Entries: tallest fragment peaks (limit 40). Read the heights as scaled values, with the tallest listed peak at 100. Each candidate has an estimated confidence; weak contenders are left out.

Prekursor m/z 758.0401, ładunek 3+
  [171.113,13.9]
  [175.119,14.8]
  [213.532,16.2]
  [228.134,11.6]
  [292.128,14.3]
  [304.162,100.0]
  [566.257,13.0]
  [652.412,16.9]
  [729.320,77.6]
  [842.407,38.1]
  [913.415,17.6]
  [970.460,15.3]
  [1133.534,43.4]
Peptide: VAVQPGGC[+57.0215]SGLIYQLYFDER - high
Formula: C102H154N26O31S; Intensity explained: 92%; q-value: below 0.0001
Fragment matches:
171.113: b2+
175.119: y1+
228.134: internal VQ
292.128: internal YQ
304.162: y2+
566.257: y4+
729.320: y5+
842.407: y6+
913.415: b10+
970.460: y7+
1133.534: y8+

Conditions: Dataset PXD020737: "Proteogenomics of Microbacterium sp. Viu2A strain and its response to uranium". Organism: Microbacterium sp. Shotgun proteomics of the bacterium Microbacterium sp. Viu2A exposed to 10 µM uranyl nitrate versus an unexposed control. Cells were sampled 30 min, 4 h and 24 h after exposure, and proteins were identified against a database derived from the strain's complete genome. Digestion of the proteins employed trypsin. Spectra from Q Exactive HF.